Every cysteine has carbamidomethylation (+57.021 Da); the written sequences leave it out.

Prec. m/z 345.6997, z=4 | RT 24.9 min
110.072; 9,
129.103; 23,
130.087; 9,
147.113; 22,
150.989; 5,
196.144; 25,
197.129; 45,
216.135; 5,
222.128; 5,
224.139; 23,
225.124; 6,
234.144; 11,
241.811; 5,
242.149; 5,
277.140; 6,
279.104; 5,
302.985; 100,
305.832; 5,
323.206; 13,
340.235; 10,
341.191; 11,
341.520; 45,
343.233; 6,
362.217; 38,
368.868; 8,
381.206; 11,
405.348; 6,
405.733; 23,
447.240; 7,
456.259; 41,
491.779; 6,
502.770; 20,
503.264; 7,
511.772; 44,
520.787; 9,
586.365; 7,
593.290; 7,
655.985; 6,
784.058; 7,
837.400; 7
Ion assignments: y1 at 147.113, y2 at 234.144, y5 at 586.365, y6^2 at 362.217, y6^3 at 241.811, y7^2 at 405.733, y8^2 at 456.259, b2 at 242.149, y1-H2O at 129.103, y1-NH3 at 130.087, y2-H2O at 216.135, y9-NH3^2 at 511.772, b2-H2O at 224.139, b2-NH3 at 225.124, b3-H2O at 323.206, prec-H2O^4 at 341.191, internal PV at 197.129, imm(H) at 110.072
Proposed peptides:
  QLVQTSHRPVSK (near certain)
Modified residues: none; Calculated monoisotopic mass: 1378.7681 Da; Matched intensity: 52%; Bonds covered: 7 of 11; Source protein: Tumor necrosis factor receptor superfamily member 19L (RELT, Q969Z4); Taxon: Homo sapiens

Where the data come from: The sample was prepared from Homo sapiens. The proteins were cleaved with trypsin. Fragmentation was done with HCD.